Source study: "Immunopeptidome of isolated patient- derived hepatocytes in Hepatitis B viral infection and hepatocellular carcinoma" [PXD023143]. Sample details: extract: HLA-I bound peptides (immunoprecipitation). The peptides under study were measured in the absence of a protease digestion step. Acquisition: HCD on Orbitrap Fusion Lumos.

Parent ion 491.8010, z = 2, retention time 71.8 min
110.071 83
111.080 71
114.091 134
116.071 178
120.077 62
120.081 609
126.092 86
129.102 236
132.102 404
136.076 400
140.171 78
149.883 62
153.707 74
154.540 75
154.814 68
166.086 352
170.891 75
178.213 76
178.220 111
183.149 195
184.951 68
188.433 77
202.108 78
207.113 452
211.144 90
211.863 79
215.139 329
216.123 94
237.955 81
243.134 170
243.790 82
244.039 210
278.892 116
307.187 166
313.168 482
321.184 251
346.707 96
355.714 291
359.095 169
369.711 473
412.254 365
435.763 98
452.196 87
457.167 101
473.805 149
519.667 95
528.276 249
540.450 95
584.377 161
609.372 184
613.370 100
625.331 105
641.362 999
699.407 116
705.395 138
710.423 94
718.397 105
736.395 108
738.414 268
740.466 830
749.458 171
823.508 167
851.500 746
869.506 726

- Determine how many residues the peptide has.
  8 residues.

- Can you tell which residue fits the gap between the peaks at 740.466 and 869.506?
  A residue mass of 129.043, that of glutamate (E), matches the observed gap of 129.040.

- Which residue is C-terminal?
  Leucine or isoleucine, i.e. L/I.

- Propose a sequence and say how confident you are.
  IEERLPIL
Match confidence: 99%

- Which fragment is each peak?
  {"114.091": "y1-H2O", "132.102": "y1", "183.149": "internal LP-CO", "211.144": "internal LP", "215.139": "a2", "243.134": "b2", "321.184": "b5^2", "369.711": "b6^2", "528.276": "b4", "613.370": "a5", "641.362": "b5", "710.423": "a6", "738.414": "b6", "740.466": "y6", "823.508": "a7", "851.500": "b7", "869.506": "y7"}

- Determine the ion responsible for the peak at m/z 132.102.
  Peak m/z 132.102 -> y1: the last residue (L), charge 1+.

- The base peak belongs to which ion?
  That peak, m/z 641.362, is b5: the first 5 residues (IEERL), charge 1+.

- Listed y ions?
  y1, y6 and y7.